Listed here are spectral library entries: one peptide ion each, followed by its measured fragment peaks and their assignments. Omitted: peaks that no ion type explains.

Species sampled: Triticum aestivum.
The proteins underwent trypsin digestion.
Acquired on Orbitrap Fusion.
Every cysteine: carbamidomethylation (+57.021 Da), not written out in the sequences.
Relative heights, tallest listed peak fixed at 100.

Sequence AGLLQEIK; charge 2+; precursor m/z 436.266
129.065 19 b2
129.102 32 y1-H2O
130.086 20 y1-NH3
143.118 33 internal-GL-CO
147.113 33 y1
171.112 8 internal-GL
199.180 23 internal-LL-CO
214.155 3 a3
227.175 6 internal-LL
240.097 9 internal-QE-H2O
242.149 61 b3
242.186 7 y2-H2O
258.108 17 internal-QE
260.196 40 y2
284.196 2 internal-GLL
315.694 4 y5++
327.239 3 a4
353.180 9 internal-LQE-H2O
355.232 4 b4
371.191 50 internal-LQE
371.228 27 y3-H2O
389.237 16 y3
484.276 9 internal-LLQE
499.286 27 y4-H2O
500.268 38 y4-NH3
517.296 44 y4
630.381 100 y5
800.485 33 y7
Match confidence: high